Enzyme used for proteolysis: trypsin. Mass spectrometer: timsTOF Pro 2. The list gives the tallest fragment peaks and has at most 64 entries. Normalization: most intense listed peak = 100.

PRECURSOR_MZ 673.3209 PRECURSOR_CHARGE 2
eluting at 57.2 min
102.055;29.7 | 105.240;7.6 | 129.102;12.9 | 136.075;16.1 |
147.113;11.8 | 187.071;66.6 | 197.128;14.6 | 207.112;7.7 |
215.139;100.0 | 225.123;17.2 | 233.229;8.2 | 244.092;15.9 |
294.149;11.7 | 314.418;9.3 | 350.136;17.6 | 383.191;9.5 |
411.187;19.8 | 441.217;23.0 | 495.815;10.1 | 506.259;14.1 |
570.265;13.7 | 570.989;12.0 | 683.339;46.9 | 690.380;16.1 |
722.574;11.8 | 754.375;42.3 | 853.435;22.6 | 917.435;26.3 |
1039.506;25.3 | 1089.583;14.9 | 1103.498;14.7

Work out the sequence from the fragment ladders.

The precursor appears at m/z 673.3209 with charge 2+; its neutral mass is 1344.627 Da.

y ladder, starting at 19.018 for water plus a proton, read from the C-terminus:
y1 147.113: +128.095 = K
y2 294.149: +147.036 = M(+15.99)
y3 441.217: +147.068 = F
y4 570.265: +129.048 = E
y5 683.339: +113.074 = L/I
y6 754.375: +71.036 = A
y7 917.435: +163.060 = Y
y? 1103.498: +186.063 = a mass that would fit W, or A + D, or E + G
How far from the last y ion to MH+? 242.14 = a mass that would fit E + L/I, or K + N

Sequence with mass gaps: [242.14][186.063]YALEFM[Oxidation]K. L is written for L/I.

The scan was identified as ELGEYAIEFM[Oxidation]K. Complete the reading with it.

Gap 242.14 -> EL (242.127)
Gap 186.063 -> GE (186.064)
The whole peptide comes to 1344.627 Da, against 1344.627 measured.

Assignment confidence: very high
Explained peaks:
ion	m/z
y1	147.11
y2	294.15
y3	441.22
y4	570.27
y5	683.34
y6	754.38
y7	917.44
y9	1103.50
y1-H2O	129.10
y4-CH4SO	506.26
y6-CH4SO	690.38
y9-CH4SO	1039.51
b2-H2O	225.12
b4-H2O	411.19
a1	102.06
a2	215.14
int. GE	187.07
int. GEY	350.14
imm. Y	136.08